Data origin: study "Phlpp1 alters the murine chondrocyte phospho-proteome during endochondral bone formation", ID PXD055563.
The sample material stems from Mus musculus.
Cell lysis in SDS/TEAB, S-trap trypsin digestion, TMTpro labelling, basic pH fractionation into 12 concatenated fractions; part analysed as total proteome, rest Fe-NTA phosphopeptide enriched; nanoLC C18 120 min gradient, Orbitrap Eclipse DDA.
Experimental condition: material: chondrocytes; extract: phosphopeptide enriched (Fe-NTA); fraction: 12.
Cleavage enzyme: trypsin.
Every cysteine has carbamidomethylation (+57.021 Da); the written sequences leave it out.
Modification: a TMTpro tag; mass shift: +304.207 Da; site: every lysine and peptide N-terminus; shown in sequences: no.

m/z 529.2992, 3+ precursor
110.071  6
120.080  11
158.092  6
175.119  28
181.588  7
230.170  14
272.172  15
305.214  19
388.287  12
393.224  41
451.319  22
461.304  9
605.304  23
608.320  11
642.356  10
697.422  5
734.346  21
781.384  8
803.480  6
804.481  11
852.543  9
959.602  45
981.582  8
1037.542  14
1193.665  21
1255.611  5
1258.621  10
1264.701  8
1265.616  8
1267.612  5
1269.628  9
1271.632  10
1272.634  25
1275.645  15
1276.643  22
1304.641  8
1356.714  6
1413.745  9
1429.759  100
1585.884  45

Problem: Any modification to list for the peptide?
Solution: No reportable modification.

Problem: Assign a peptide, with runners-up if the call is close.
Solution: KDEPDAFR - 0.99

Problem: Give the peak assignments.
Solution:
120.080  immonium F
158.092  y1-NH3
175.119  y1
305.214  cleaved tag
393.224  y3
605.304  y5
734.346  y6
852.543  b2
981.582  b3
1193.665  b5
1264.701  b6
1585.884  precursor

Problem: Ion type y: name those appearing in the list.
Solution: y1, y3, y5 and y6.

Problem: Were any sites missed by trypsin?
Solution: 1, namely after K1.